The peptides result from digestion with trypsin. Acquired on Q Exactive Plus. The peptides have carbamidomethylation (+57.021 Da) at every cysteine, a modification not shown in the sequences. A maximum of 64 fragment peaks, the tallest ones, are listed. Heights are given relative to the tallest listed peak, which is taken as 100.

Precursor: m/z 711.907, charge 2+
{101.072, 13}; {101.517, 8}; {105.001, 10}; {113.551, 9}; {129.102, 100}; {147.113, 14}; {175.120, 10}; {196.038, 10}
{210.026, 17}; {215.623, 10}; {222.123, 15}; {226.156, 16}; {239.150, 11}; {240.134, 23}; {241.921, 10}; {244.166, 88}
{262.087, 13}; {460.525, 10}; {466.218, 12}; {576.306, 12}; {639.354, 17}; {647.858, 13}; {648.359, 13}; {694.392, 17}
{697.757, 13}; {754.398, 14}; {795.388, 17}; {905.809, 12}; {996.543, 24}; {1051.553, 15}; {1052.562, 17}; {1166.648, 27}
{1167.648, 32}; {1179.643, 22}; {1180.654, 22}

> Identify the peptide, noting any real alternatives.
KQGIFGKYEKPK
Conf.: very high

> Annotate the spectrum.
101.072 -> Q immonium, 129.102 -> y1-18, 147.113 -> y1, 226.156 -> y2-18, 239.150 -> b2-18, 240.134 -> b2-17, 244.166 -> y2, 639.354 -> y11-17^2, 647.858 -> y11^2, 648.359 -> y11^2 iso1, 996.543 -> y8, 1051.553 -> b9, 1052.562 -> b9 iso1, 1166.648 -> y10, 1167.648 -> y10 iso1, 1179.643 -> b10, 1180.654 -> b10 iso1